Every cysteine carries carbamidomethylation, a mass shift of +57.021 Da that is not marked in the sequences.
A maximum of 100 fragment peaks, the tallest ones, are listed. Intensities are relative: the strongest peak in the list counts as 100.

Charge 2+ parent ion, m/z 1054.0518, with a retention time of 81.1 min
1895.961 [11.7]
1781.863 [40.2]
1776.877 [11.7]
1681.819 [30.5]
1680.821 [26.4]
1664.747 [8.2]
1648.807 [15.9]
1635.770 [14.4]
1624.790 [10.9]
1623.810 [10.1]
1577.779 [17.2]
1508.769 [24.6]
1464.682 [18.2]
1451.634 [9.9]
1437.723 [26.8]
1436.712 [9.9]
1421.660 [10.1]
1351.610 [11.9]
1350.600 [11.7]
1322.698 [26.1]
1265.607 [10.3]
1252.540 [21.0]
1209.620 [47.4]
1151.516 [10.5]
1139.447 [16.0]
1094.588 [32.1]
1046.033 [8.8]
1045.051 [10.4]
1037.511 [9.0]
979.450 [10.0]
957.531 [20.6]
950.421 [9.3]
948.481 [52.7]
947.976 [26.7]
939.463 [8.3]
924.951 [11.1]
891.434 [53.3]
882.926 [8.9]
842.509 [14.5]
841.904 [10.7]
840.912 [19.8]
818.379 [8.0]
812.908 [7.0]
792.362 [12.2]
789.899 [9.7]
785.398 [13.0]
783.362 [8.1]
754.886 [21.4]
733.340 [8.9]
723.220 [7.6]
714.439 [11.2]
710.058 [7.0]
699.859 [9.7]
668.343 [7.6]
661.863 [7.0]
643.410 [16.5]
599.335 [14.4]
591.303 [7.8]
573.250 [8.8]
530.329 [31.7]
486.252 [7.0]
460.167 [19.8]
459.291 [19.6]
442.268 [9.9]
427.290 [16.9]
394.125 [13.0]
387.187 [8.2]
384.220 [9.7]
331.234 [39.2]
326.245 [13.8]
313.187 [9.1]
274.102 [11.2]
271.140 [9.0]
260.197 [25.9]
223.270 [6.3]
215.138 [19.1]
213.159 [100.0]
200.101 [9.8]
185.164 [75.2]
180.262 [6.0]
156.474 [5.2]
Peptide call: IVITGDADIDHDQALAQAIK
Est. probability: 99%
PTMs: none; Monoisotopic mass: 2106.0957 Da; Share of listed intensity explained: 74%; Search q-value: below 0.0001; Protein: Band 4.1-like protein 3 (EPB41L3, Q9Y2J2); Position in protein: 1039-1058; Taxon: Homo sapiens; Measured neutral mass: 2106.089 Da
Matched peaks: 185.16 [a2], 200.10 [internal QA], 213.16 [b2], 215.14 [internal IT], 260.20 [y2], 271.14 [internal AQA], 274.10 [internal TGD], 313.19 [internal QAL], 326.25 [b3], 331.23 [y3], 384.22 [internal QALA], 387.19 [internal ITGD], 427.29 [b4], 442.27 [y4-17], 459.29 [y4], 530.33 [y5], 599.34 [b6], 643.41 [y6], 661.86 [y12^2], 714.44 [y7], 754.89 [y14^2], 785.40 [b8], 840.91 [y16^2], 842.51 [y8], 882.93 [y17-17^2], 891.43 [y17^2], 939.46 [y18-17^2], 947.98 [y18^2], 948.48 [y18^2 M+1], 957.53 [y9], 1045.05 [parent-18^2], 1094.59 [y10], 1209.62 [y11], 1265.61 [b12], 1322.70 [y12], 1437.72 [y13], 1464.68 [b14], 1508.77 [y14], 1577.78 [b15], 1623.81 [y15], 1648.81 [b16], 1680.82 [y16], 1681.82 [y16 M+1], 1776.88 [b17], 1781.86 [y17]

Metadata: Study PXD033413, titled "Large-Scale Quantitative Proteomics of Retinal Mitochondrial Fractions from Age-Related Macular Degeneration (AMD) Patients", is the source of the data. The sample material stems from Homo sapiens. The sample was digested using trypsin. Acquisition was done on Orbitrap Fusion Lumos.